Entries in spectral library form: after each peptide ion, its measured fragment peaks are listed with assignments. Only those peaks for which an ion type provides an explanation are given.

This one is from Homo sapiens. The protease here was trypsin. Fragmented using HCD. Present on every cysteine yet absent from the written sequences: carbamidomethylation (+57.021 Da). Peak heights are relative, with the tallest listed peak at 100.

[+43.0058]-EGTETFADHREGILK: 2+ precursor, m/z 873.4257
129.102 / 20.6% "y_1-H2O+"
130.086 / 8.7% "y_1-NH3+"
147.113 / 18.0% "y_1+"
173.056 / 24.9% "b_1+"
213.087 / 7.0% "internal TE-H2O"
230.077 / 13.7% "b_2+"
231.098 / 9.1% "internal TE"
260.197 / 23.7% "y_2+"
303.130 / 7.1% "a_3+"
313.114 / 25.2% "b_3-H2O+"
331.125 / 18.8% "b_3+"
426.756 / 10.0% "y_7++"
430.302 / 11.2% "y_4+"
442.157 / 22.7% "b_4-H2O+"
460.168 / 7.4% "b_4+"
543.205 / 12.8% "b_5-H2O+"
559.345 / 9.6% "y_5+"
561.215 / 6.6% "b_5+"
593.321 / 16.8% "y_10++"
643.847 / 13.5% "y_11++"
678.777 / 7.9% "b_12-NH3++"
687.290 / 13.7% "b_12++"
715.446 / 16.8% "y_6+"
778.396 / 7.4% "y_14-H2O++"
787.403 / 14.0% "y_14++"
787.905 / 16.0% "y_14++ M+1"
852.505 / 100.0% "y_7+"
864.916 / 23.7% "precursor-NH3++"
967.532 / 27.2% "y_8+"
1038.569 / 36.1% "y_9+"
1185.638 / 34.1% "y_10+"
1286.688 / 27.6% "y_11+"
1415.733 / 13.7% "y_12+"
Assignment confidence: confident

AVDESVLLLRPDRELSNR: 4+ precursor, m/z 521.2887
102.055 / 11.9% "imm E"
143.118 / 100.0% "a_2+"
171.112 / 27.3% "b_2+"
175.119 / 31.4% "y_1+"
314.098 / 22.4% "internal DES-H2O"
332.108 / 15.4% "internal DES"
379.198 / 10.6% "y_6-NH3++"
387.713 / 23.8% "y_6++"
489.276 / 10.2% "y_4+"
493.754 / 10.7% "y_8++"
556.655 / 18.5% "y_14+++"
599.670 / 18.3% "y_15+++"
618.319 / 9.5% "y_5+"
619.832 / 17.7% "y_10-NH3++"
638.012 / 42.4% "y_16+++"
676.375 / 23.1% "y_11-NH3++"
732.918 / 25.0% "b_13++"
825.969 / 16.3% "y_14-NH3++"
827.454 / 10.4% "b_8+"
Assignment confidence: confident

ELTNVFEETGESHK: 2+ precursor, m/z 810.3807
120.081 / 6.0% "imm F"
129.102 / 7.6% "y_1-H2O+"
147.113 / 9.2% "y_1+"
198.087 / 3.1% "internal TN-H2O"
215.139 / 29.9% "a_2+"
216.097 / 25.5% "internal TN"
225.098 / 4.9% "internal SH"
225.123 / 7.0% "b_2-H2O+"
243.132 / 14.4% "b_2+"
284.172 / 7.2% "y_2+"
315.165 / 10.1% "internal TNV"
326.170 / 14.5% "b_3-H2O+"
344.182 / 6.2% "b_3+"
371.202 / 15.7% "y_3+"
440.212 / 13.5% "b_4-H2O+"
458.225 / 8.3% "b_4+"
539.282 / 22.2% "b_5-H2O+"
557.273 / 18.5% "y_5+"
638.791 / 5.2% "y_11++"
658.314 / 21.2% "y_6+"
689.311 / 9.8% "y_12++"
769.342 / 6.5% "y_7-H2O+"
787.357 / 22.2% "y_7+"
801.371 / 12.4% "precursor-H2O++"
898.386 / 7.7% "y_8-H2O+"
916.397 / 33.4% "y_8+"
1045.458 / 11.1% "y_9-H2O+"
1063.467 / 100.0% "y_9+"
1162.535 / 13.9% "y_10+"
1276.577 / 13.0% "y_11+"
1377.629 / 11.6% "y_12+"
Assignment confidence: confident

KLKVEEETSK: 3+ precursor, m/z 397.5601
102.056 / 17.5% "imm E"
129.103 / 100.0% "y_1-H2O+"
130.087 / 17.9% "y_1-NH3+"
147.113 / 26.9% "y_1+"
216.135 / 6.7% "y_2-H2O+"
234.145 / 10.9% "y_2+"
242.187 / 9.5% "b_2+"
335.192 / 10.8% "y_3+"
341.255 / 2.7% "internal LKV"
391.883 / 84.4% "precursor-NH3+++"
446.221 / 4.9% "y_4-H2O+"
464.236 / 5.9% "y_4+"
466.237 / 2.4% "y_8-H2O++"
475.245 / 11.1% "y_8++"
522.785 / 5.6% "b_9++"
523.277 / 3.3% "y_9-NH3++"
531.787 / 19.5% "y_9++"
575.274 / 4.9% "y_5-H2O+"
593.278 / 8.0% "y_5+"
722.322 / 13.0% "y_6+"
821.388 / 18.4% "y_7+"
Assignment confidence: confident

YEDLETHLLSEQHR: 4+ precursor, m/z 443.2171
136.075 / 100.0% "imm Y"
175.118 / 13.9% "y_1+"
183.112 / 4.4% "internal LS-H2O"
199.071 / 2.8% "internal SE-H2O"
201.123 / 43.5% "internal LS"
212.109 / 1.9% "y_3-NH3++"
217.082 / 2.1% "internal SE"
223.154 / 4.1% "internal HL-CO"
227.065 / 2.5% "internal ED-H2O"
229.118 / 7.7% "internal DL"
239.113 / 10.4% "internal TH"
245.076 / 4.6% "internal ED"
251.150 / 4.8% "internal HL"
265.117 / 29.6% "a_2+"
293.112 / 5.4% "b_2+"
312.179 / 9.4% "y_2+"
328.657 / 6.3% "y_5++"
350.144 / 5.5% "internal ETH-H2O"
352.197 / 5.0% "internal THL"
368.155 / 10.3% "internal ETH"
440.236 / 11.2% "y_3+"
481.241 / 4.3% "internal LETH"
560.795 / 12.1% "y_9++"
569.278 / 10.6% "y_4+"
616.313 / 13.1% "y_10-H2O++"
638.296 / 2.5% "y_5-H2O+"
656.308 / 31.5% "y_5+"
681.856 / 4.6% "y_11++"
682.360 / 4.6% "y_11++ M+1"
739.362 / 2.3% "y_12++"
769.395 / 26.8% "y_6+"
882.481 / 15.7% "y_7+"
Assignment confidence: confident